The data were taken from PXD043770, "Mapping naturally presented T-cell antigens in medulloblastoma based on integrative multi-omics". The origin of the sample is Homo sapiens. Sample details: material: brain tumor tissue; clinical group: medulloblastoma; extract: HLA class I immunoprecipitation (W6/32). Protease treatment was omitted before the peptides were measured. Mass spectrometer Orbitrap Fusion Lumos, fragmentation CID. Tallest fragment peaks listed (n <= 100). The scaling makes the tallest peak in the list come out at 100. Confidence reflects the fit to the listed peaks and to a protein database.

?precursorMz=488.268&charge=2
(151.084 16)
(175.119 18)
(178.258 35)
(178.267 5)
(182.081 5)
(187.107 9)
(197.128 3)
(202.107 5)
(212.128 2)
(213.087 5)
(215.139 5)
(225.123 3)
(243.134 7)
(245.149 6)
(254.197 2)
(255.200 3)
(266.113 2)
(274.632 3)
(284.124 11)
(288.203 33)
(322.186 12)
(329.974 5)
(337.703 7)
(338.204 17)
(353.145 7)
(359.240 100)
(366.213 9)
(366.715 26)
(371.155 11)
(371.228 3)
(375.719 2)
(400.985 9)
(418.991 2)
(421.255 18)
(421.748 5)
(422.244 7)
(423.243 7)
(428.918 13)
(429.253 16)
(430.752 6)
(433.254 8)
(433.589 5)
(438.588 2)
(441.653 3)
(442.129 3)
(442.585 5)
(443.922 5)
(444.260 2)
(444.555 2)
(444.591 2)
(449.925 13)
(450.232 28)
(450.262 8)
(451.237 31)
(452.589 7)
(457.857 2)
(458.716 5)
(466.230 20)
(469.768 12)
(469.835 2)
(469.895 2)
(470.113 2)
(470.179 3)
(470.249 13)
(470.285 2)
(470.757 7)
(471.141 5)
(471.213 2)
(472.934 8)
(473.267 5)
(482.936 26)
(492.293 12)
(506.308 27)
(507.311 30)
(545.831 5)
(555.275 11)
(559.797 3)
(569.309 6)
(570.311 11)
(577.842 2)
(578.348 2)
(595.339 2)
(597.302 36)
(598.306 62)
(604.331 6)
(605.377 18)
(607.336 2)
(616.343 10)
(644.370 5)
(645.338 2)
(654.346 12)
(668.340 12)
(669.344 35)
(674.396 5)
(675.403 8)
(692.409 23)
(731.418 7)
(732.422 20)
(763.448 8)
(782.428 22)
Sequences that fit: {"DPASLAVFR": "very strong, 99%"}
Chemical formula: C44H70N12O13
Calculated monoisotopic mass: 974.5185 Da
Intensity explained: 20%
Bonds covered: 8 of 8
Protein match: Vitamin K-dependent gamma-carboxylase (GGCX, P38435)
Location: 60-68
Neutral mass: 974.521 Da
Residues the ladder does not order: none
Assigned peaks: 175.119 is y1 | 322.186 is y2 | 421.255 is y3 | 492.293 is y4 | 605.377 is y5 | 692.409 is y6 | 763.448 is y7 | 430.752 is y8^2 | 213.087 is b2 | 284.124 is b3 | 371.155 is b4 | 555.275 is b6 | 654.346 is b7 | 674.396 is y6-18 | 337.703 is y6-18^2 | 421.748 is y8-18^2 | 422.244 is y8-17^2 | 266.113 is b3-18 | 353.145 is b4-18 | 466.230 is b5-18